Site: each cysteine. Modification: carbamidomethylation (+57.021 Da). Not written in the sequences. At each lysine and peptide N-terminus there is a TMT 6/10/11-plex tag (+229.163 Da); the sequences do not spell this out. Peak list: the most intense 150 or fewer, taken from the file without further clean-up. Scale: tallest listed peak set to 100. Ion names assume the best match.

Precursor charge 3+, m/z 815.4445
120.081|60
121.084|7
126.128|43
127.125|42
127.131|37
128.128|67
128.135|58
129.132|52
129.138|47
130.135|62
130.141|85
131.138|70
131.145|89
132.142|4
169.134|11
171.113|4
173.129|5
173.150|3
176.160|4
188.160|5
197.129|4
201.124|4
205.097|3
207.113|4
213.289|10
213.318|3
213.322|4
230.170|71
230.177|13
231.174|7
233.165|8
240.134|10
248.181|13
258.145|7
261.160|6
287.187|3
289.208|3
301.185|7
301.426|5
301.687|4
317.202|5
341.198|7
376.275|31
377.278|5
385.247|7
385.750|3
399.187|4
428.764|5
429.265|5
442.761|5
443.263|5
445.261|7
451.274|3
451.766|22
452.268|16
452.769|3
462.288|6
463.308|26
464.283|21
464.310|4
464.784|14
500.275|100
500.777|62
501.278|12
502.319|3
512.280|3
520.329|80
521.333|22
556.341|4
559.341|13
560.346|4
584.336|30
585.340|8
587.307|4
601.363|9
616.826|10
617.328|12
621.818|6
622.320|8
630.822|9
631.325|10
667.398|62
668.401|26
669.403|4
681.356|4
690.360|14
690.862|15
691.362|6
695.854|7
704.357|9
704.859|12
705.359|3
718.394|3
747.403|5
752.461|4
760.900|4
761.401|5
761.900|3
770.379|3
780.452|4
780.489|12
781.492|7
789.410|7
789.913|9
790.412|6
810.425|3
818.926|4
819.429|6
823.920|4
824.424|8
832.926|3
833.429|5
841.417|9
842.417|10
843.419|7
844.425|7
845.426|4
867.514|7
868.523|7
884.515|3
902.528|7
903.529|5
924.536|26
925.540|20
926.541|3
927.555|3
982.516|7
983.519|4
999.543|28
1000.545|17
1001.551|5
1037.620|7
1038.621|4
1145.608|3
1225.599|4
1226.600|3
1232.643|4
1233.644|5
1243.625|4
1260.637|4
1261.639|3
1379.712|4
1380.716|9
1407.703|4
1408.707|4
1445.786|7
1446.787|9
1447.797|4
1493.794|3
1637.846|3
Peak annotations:
| m/z | ion |
|---|---|
| 376.28 | y1 |
| 463.31 | y2 |
| 520.33 | y3 |
| 667.40 | y4 |
| 780.49 | y5 |
| 867.51 | y6 |
| 924.54 | y7 |
| 1037.62 | y8 |
| 1445.79 | y12 |
| 824.42 | y14(2+) |
| 317.20 | b1 |
| 445.26 | b2 |
| 601.36 | b3 |
| 301.19 | b3(2+) |
| 884.52 | b6 |
| 442.76 | b6(2+) |
| 999.54 | b7 |
| 500.28 | b7(2+) |
| 587.31 | b9(2+) |
| 1260.64 | b10 |
| 630.82 | b10(2+) |
| 1407.70 | b11 |
| 704.36 | b11(2+) |
| 760.90 | b12(2+) |
| 789.41 | b13(2+) |
| 832.93 | b14(2+) |
| 502.32 | y3-H2O |
| 584.34 | b3-NH3 |
| 341.20 | b4-NH3(2+) |
| 780.45 | b5-NH3 |
| 982.52 | b7-NH3 |
| 621.82 | b10-H2O(2+) |
| 823.92 | b14-H2O(2+) |
| 289.21 | a1 |
| 1232.64 | a10 |
| 1379.71 | a11 |
| 169.13 | internal PV-CO |
| 171.11 | internal LG |
| 173.13 | internal SL-CO |
| 197.13 | internal PV |
| 201.12 | internal SL |
| 205.10 | internal FG |
| 233.17 | internal FL-CO |
| 240.13 | internal LGS-H2O |
| 258.15 | internal LGS |
| 261.16 | internal FL |
| 399.19 | internal PVSN(+0.98) |
| 120.08 | immonium F |
| 230.17 | tag ion |
| 126.13 | tag reporter |
| 127.13 | tag reporter |
| 127.13 | tag reporter |
| 128.13 | tag reporter |
| 128.14 | tag reporter |
| 129.13 | tag reporter |
| 129.14 | tag reporter |
| 130.14 | tag reporter |
| 130.14 | tag reporter |
| 131.14 | tag reporter |
| 131.15 | tag reporter |
| 121.08 | immonium F+i |
| 132.14 | tag reporter+i |
| 231.17 | tag ion+i |
| 301.69 | b3(2+)+i |
| 377.28 | y1+i |
| 443.26 | b6(2+)+i |
| 464.31 | y2+i |
| 500.78 | b7(2+)+i |
| 501.28 | b7(2+)+2i |
| 521.33 | y3+i |
| 585.34 | b3-NH3+i |
| 622.32 | b10-H2O(2+)+i |
| 631.33 | b10(2+)+i |
| 668.40 | y4+i |
| 669.40 | y4+2i |
| 704.86 | b11(2+)+i |
| 705.36 | b11(2+)+2i |
| 761.40 | b12(2+)+i |
| 761.90 | b12(2+)+2i |
| 781.49 | y5+i |
| 789.91 | b13(2+)+i |
| 790.41 | b13(2+)+2i |
| 833.43 | b14(2+)+i |
| 868.52 | y6+i |
| 925.54 | y7+i |
| 926.54 | y7+2i |
| 983.52 | b7-NH3+i |
| 1000.55 | b7+i |
| 1001.55 | b7+2i |
| 1038.62 | y8+i |
| 1233.64 | a10+i |
| 1261.64 | b10+i |
| 1408.71 | b11+i |
| 1446.79 | y12+i |
| 1447.80 | y12+2i |
Likeliest peptide: SQRPVSN(+0.98)SSSFLGSLFGSK
Chance of being right: 99%
Theoretical neutral mass: 2443.3113 Da
Mass error: +0.2 ppm
Explained intensity: 82%
Bonds covered: 16 of 18
From protein: IQ motif and SEC7 domain-containing protein 2 (Iqsec2, Q5DU25)
Protein positions: 1184-1202
Organism: Mus musculus
Precursor neutral mass: 2443.312 Da
Order not fixed by the main ion series: P4-V5

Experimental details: The sample was taken from Mus musculus. Recorded for this sample: run type: fraction series; material: hippocampus; time: 12 months of age; extract: RIPA-insoluble fraction (8 M urea, 2% SDS); tmt mix: wild type and N40K transgenic; fraction: 32. Peptides were produced with trypsin as the protease. Measured on Q Exactive HF (HCD).